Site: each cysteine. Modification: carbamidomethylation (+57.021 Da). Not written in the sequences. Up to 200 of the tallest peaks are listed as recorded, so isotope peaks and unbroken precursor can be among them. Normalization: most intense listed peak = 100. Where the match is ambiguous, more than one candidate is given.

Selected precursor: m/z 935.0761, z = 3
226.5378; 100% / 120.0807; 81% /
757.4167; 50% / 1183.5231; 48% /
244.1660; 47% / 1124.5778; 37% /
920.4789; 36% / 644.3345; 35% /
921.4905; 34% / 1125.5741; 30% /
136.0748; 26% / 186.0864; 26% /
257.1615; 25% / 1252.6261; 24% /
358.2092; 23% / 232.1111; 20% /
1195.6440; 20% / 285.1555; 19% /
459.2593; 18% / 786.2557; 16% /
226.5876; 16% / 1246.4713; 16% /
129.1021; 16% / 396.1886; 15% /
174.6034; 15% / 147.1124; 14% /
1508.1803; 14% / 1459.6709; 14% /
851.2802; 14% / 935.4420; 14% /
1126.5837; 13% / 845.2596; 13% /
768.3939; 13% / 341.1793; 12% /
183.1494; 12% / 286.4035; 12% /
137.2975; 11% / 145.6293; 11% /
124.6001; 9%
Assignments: 120.0807 Imm-F; 757.4167 y7; 244.1660 y2; 1124.5778 y10; 920.4789 y8; 644.3345 y6; 921.4905 y8 isotope; 1125.5741 y10 isotope; 136.0748 Imm-Y; 186.0864 b3; 257.1615 a4; 1252.6261 y12; 358.2092 y3; 285.1555 b4; 459.2593 y4; 1246.4713 b12; 129.1021 y1-H2O; 396.1886 b5-H2O; 147.1124 y1; 1126.5837 y10 2nd isotope; 341.1793 y3-NH3
Assignment: GAGVEGEDDDWDFGTGAGFYLNATNPK (confidence 90%)
Theoretical neutral mass: 2802.2045 Da
Matched intensity: 62%
Bonds covered: 12 of 26
Protein: S-formylglutathione hydrolase (FOMPIDRAFT_150175, S8EG24)
Neutral mass: 2802.206 Da
Order not fixed by the main ion series: G1-G3, E5-D12, F13-T15, G16-A17, G18-F19, N22-A23

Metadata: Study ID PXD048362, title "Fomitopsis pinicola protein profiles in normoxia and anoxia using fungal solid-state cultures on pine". Sample origin: Fomitopsis pinicola. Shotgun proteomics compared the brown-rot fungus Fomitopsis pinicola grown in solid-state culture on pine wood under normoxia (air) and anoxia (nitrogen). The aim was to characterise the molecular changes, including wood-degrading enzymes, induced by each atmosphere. Cleaved with trypsin. Spectra were acquired on Orbitrap Exploris 480.